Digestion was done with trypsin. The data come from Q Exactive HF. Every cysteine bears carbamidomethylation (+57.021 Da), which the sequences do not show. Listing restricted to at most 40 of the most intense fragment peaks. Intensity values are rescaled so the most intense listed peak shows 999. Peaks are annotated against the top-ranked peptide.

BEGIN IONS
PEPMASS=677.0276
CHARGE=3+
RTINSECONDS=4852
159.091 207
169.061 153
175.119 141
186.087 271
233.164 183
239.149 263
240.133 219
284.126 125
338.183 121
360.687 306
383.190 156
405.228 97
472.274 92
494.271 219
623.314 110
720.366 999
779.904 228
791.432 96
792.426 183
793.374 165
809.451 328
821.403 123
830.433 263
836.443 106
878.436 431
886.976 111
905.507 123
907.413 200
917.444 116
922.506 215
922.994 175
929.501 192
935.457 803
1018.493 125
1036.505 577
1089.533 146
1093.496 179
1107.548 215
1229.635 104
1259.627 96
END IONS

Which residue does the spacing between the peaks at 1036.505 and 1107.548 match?
Spacing 71.043 -> alanine (A), residue mass 71.037.

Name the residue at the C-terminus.
Arginine, i.e. R.

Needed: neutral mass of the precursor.
2028.061 Da, which is the difference m/z − 1.00728 multiplied by 3.

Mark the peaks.
m/z 175.119: y1
m/z 239.149: b2-H2O
m/z 240.133: b2-NH3
m/z 338.183: y2
m/z 360.687: y6 2+
m/z 383.190: PDAV internal
m/z 405.228: b8 2+
m/z 494.271: y4
m/z 623.314: y5
m/z 720.366: y6
m/z 791.432: b8-H2O
m/z 792.426: b8-NH3
m/z 809.451: b8
m/z 878.436: y8
m/z 905.507: b9-NH3
m/z 917.444: y9-H2O
m/z 935.457: y9
m/z 1018.493: y10-H2O
m/z 1036.505: y10
m/z 1089.533: y11-H2O
m/z 1107.548: y11
m/z 1259.627: y13-H2O

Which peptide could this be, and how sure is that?
QKPDAVLGLATGGTPEGVYR - 0.99
Probably co-isolated: LFWNSM(+15.99)SPVEK, 2+, precursor 677.33. Ions: y4 472.274, y7 793.374, y8 907.413, y9 1093.496